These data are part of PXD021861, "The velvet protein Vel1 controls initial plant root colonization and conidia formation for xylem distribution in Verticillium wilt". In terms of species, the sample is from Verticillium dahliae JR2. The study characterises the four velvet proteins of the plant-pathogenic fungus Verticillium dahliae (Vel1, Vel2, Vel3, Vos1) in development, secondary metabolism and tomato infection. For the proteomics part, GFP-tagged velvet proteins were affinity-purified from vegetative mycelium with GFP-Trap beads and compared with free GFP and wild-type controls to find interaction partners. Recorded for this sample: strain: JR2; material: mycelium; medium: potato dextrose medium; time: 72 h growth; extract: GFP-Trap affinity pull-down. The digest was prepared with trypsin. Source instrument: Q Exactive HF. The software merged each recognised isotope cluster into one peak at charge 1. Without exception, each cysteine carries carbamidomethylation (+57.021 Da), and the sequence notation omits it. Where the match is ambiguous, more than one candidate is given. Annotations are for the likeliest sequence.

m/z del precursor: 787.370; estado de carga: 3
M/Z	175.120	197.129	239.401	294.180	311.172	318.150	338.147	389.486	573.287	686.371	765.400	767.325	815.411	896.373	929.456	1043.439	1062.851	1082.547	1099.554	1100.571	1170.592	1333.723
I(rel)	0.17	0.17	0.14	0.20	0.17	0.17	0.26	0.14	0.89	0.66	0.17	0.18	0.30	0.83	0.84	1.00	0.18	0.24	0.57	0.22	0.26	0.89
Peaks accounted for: y(1) (175.120), b(3) (338.147), y(4) (573.287), y(5) (686.371), b(7) (767.325), y(6) (815.411), b(8) (896.373), y(7) (929.456), b(9) (1043.439), y(9) (1099.554), y(10) (1170.592)
What it could be:
1. (+42.01)-ASHLSNDEFFAGLNELFNHR | 0.99
Modified residues: acetylation on the N-terminus
Chemical formula: C105H150N30O33
Matched intensity: 69%
Bonds covered: 11 of 19
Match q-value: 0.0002
Source protein: Signal recognition particle subunit SRP14 (BJF96_g10031, A0A2J8BPJ6)
Organism: Verticillium dahliae
Neutral mass: 2359.088 Da
Stretches of unproven order: A1-H3, L4-D7, G12-L13, F17-H19